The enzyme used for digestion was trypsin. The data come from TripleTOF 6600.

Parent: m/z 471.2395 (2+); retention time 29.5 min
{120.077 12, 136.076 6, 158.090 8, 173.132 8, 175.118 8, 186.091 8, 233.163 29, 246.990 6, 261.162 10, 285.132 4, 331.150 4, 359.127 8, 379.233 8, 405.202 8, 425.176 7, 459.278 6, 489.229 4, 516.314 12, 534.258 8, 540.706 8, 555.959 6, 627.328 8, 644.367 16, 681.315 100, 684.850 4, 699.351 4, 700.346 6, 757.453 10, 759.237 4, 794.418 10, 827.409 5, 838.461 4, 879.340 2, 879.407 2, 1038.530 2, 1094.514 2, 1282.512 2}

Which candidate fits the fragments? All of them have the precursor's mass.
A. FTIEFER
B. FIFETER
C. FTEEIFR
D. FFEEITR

Selected: B, FIFETER. The matched b and y ions number 2 for A, 6 for B, 2 for C and 2 for D.

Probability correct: 99%
Annotation: y_1-NH3 158.090 | y_1 175.118 | a_2 233.163 | b_2 261.162 | y_3 405.202 | y_4 534.258 | y_5 681.315 | y_6 794.418